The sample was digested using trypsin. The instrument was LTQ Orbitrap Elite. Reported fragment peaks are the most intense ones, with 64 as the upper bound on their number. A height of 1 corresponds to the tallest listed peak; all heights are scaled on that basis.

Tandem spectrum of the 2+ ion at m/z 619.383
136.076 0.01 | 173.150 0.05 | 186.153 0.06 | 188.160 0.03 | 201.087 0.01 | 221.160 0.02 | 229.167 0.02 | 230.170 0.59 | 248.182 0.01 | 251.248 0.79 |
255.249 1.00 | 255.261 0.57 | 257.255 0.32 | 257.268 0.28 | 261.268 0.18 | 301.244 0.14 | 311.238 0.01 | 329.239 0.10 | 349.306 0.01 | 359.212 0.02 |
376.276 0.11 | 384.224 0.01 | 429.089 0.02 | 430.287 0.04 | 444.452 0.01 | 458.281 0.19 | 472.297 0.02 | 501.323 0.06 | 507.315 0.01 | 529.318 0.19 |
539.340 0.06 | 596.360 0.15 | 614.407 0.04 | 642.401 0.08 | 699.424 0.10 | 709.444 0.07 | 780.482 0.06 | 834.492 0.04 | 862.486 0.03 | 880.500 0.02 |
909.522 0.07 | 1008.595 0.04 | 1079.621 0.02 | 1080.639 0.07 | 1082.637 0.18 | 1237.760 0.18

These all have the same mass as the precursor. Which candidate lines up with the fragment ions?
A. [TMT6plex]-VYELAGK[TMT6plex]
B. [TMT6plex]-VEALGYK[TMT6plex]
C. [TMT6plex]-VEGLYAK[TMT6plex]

Best fit: B

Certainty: firm, 99%
Matched peaks: 136.076 -> Y immonium, 230.170 -> cleaved tag, 301.244 -> a1, 329.239 -> b1, 376.276 -> y1, 430.287 -> a2, 458.281 -> b2, 501.323 -> a3, 529.318 -> b3, 539.340 -> y2, 596.360 -> y3, 614.407 -> a4, 642.401 -> b4, 699.424 -> b5, 709.444 -> y4, 780.482 -> y5, 834.492 -> a6, 862.486 -> b6, 909.522 -> y6, 1237.760 -> precursor